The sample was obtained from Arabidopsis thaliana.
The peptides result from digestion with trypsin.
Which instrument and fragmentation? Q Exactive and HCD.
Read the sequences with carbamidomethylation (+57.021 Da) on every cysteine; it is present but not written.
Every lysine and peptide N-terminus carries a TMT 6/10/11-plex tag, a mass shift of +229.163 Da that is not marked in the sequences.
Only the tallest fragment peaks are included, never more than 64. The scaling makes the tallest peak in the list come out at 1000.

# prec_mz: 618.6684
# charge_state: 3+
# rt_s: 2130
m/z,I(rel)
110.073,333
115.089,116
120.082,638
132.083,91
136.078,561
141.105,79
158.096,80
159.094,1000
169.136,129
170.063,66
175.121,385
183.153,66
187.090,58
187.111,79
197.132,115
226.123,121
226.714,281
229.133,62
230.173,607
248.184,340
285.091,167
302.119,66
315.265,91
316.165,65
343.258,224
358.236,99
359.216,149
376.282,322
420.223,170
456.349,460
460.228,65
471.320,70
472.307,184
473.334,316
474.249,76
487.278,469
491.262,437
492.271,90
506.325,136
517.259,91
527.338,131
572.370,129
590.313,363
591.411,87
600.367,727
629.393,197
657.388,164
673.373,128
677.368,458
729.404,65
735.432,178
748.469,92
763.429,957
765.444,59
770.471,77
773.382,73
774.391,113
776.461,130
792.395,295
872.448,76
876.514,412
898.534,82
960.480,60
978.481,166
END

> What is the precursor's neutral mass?
From (m/z − 1.00728) × 3 we get 1852.983 Da.

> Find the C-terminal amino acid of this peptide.
Arginine [R].

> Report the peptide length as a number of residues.
The peptide has 14 residues.

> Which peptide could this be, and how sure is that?
QELYLWDSVASSAR
Estimated confidence: 0.99

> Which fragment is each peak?
175.121  y1
420.223  y4
491.262  y5
677.368  y7
792.395  y8
978.481  y9
358.236  b1
487.278  b2
600.367  b3
763.429  b4
876.514  b5
158.096  y1-NH3
229.133  y2-NH3
316.165  y3-NH3
774.391  y8-H2O
960.480  y9-H2O
572.370  a3
735.432  a4
187.111  int. SV
302.119  int. WD
136.078  immonium Y
159.094  immonium W
230.173  tag ion
492.271  y5 isotope